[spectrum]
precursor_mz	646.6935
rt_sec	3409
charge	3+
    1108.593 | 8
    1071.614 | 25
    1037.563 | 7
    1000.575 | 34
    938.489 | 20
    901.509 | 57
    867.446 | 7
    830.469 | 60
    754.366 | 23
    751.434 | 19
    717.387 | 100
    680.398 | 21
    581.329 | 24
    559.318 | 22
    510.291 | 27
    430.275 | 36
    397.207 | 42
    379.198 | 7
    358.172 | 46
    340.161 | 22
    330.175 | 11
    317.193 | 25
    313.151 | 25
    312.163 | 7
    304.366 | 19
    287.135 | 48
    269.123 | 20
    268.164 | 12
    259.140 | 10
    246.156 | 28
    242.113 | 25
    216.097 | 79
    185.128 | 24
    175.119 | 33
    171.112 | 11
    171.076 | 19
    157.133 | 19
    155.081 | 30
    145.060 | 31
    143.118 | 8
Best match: SGAAAPGLELAVALASELAAR, probability 99%
Modified residues: none; Elemental formula: C84H144N24O28; Calculated monoisotopic mass: 1937.0582 Da; Backbone bonds with an ion: 15 of 20; From protein: Sacsin/Nov domain-containing protein (PCOR1329_LOCUS82721, A0ABN9Y5J9); Neutral mass: 1937.059 Da
Fragment annotation: y7 at 717.39, b3 at 216.10, y8 at 830.47, y9 at 901.51, b4 at 287.14, b5 at 358.17, internal PGLE at 397.21, y4 at 430.28, y10 at 1000.58, y1 at 175.12, b2 at 145.06, internal PG at 155.08, y2 at 246.16, internal PGLEL at 510.29, y11 at 1071.61, y3 at 317.19, internal PGLELA at 581.33, internal LA at 185.13, b9 at 754.37, y5 at 559.32, b5-H2O at 340.16, b4-H2O at 269.12, b11 at 938.49, internal LA-CO at 157.13, internal PGL at 268.16, internal GL at 171.11, a5 at 330.18, a4 at 259.14, b13 at 1108.59, internal GL-CO at 143.12, b12 at 1037.56, b10 at 867.45

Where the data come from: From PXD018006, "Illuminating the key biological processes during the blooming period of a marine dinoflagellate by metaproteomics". The sample is from Prorocentrum donghaiense. Experimental condition: material: cells (field phytoplankton); setting: coastal sea, dinoflagellate bloom area; extract: tryptic peptides, high-pH reversed-phase fraction. For digestion, trypsin was used. Setup: Q Exactive HF, HCD.